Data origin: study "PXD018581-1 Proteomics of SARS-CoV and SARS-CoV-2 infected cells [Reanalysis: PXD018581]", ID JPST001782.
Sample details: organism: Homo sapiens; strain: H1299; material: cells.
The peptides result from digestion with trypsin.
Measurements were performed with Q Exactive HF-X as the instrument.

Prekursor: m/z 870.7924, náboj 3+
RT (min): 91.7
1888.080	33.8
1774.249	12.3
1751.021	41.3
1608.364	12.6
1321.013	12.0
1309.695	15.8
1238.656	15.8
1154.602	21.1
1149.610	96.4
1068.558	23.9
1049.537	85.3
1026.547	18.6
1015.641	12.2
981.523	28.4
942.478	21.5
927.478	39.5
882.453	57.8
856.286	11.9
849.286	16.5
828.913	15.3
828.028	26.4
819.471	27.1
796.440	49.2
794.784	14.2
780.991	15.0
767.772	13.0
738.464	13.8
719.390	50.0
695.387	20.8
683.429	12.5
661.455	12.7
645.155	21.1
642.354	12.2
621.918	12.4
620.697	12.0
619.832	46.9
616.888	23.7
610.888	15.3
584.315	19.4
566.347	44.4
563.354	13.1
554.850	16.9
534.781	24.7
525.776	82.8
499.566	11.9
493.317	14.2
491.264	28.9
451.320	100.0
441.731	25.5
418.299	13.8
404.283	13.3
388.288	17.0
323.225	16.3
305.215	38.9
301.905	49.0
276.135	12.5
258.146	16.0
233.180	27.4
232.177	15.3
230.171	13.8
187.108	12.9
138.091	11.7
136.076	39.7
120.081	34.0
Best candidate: [TMTpro]-VAEDYVSVAAFQVMTEDK[TMTpro]
Match probability: 99%
Alternatives: none in contention
Mods: a TMTpro tag on the N-terminus and a TMTpro tag on K18 | Molecular formula: C104[13C]14H186N22[15N]4O37S | Intensity explained: 42% | Bond coverage: 14 of 17 | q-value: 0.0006 | Precursor neutral mass: 2609.355 Da | Order taken from the database: A2-D4, V8-A9
Fragment matches:
imm(F) 120.08
imm(Y) 136.08
internal-SVA 258.15
cleaved tag 305.22
b1 404.28
y1 451.32
y2 566.35
y3 695.39
b4 719.39
y4 796.44
b5 882.45
y5 927.48
b6 981.52
y6 1026.55
b7 1068.56
b8-H2O 1149.61
y7 1154.60
b9 1238.66
b10 1309.70